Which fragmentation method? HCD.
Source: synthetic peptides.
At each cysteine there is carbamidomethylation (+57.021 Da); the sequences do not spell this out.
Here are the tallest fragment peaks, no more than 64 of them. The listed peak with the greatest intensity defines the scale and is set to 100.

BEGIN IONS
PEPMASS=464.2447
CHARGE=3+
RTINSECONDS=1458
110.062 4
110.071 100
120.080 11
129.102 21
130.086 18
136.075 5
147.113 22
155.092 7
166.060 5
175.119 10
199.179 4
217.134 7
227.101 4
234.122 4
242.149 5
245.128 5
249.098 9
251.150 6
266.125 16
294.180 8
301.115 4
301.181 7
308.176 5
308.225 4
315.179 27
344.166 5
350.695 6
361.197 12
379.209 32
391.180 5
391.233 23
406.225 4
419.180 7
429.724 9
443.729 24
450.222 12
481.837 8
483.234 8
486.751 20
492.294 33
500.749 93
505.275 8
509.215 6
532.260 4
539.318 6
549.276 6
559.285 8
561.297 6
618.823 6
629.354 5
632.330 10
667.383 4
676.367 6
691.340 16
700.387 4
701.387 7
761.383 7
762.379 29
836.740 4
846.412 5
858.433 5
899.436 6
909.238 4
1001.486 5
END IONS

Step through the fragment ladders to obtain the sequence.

For precursor m/z 464.2447 and charge 3+: neutral mass 1389.712 Da.

Reading from the C-terminal end, the y series starts at water plus a proton (19.018):
y1 147.113: +128.095 = K
y2 294.180: +147.067 = F
y3 391.233: +97.053 = P
y4 505.275: +114.042 = N
y(n) 691.340: +186.065 = a gap that may be W, or A + D, or E + G (this step gives no order)
y(n) 762.379: +71.039 = A
y(n) 899.436: +137.057 = H
From the last y ion to the whole peptide (MH+): 491.28 = a stretch of undetermined residues

b series, reading in from the N-terminus, initial value a proton (1.007):
b2 266.125: +265.118 = a gap that may be H + Q (this step gives no order)
b3 379.209: +113.084 = L/I
b4 492.294: +113.085 = L/I
b5 629.354: +137.060 = H
b6 700.387: +71.033 = A

So far the sequence reads [265.118 Da]LLHA[186.065 Da]NPFK, with masses in place of the unread parts. Each L may be isoleucine.

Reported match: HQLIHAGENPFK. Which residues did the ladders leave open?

The gap of 265.118 is HQ, calculated 265.117.
The gap of 186.065 is GE, calculated 186.064.
The peptide's calculated mass is 1389.715 Da.

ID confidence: 0.99
Explained peaks: 147.113 (y1); 294.180 (y2); 391.233 (y3); 505.275 (y4); 691.340 (y6); 762.379 (y7); 899.436 (y8); 450.222 (y8 2+); 266.125 (b2); 379.209 (b3); 492.294 (b4); 629.354 (b5); 315.179 (b5 2+); 700.387 (b6); 350.695 (b6 2+); 443.729 (b8 2+); 500.749 (b9 2+); 549.276 (b10 2+); 129.102 (y1-H2O); 130.086 (y1-NH3); 618.823 (y11-NH3 2+); 249.098 (b2-NH3); 361.197 (b3-H2O); 217.134 (PF-CO internal); 242.149 (QL internal); 245.128 (PF internal); 251.150 (IH internal); 301.115 (GEN internal); 110.071 (imm H); 120.080 (imm F)